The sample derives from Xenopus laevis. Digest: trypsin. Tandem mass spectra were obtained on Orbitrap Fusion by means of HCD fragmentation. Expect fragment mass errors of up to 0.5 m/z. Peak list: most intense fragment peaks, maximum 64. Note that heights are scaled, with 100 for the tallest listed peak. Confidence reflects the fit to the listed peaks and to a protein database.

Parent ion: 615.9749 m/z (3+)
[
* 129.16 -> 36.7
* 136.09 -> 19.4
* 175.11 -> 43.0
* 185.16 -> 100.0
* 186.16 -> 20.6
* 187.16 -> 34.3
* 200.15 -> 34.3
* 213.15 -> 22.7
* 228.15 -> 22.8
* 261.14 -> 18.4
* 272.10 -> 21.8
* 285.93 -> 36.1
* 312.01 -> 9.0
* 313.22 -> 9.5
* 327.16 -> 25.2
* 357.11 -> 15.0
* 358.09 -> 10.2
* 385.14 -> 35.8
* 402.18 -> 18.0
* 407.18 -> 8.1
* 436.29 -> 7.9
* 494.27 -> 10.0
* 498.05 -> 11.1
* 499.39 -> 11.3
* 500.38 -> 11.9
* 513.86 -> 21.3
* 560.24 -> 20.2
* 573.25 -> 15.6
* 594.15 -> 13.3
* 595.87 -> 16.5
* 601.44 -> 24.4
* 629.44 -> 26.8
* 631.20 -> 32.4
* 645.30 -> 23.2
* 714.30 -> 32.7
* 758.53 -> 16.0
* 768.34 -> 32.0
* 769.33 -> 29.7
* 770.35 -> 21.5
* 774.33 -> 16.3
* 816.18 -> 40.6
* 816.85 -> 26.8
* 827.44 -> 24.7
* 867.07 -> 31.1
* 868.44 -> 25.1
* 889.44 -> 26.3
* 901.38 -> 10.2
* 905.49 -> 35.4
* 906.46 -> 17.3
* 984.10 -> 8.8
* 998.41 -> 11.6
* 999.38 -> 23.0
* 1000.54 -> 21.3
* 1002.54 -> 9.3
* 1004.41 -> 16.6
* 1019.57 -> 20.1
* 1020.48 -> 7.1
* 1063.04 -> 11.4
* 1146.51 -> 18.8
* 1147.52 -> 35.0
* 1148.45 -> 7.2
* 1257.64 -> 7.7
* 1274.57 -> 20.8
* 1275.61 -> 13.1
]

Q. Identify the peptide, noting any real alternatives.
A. KEDVELIMNEMEIPR
Probability: 98%

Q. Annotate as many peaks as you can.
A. y1+ = 175.11, b3++ = 187.16, y2+ = 272.10, y3+ = 385.14, a5+ = 573.25, b10++ = 601.44, y5+ = 645.30, b6+ = 714.30, y6+ = 774.33, b7+ = 827.44, y8+ = 1019.57, y8+ isotope = 1020.48

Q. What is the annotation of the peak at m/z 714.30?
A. m/z 714.30 represents b6+, namely the first 6 residues (KEDVEL), charge 1+.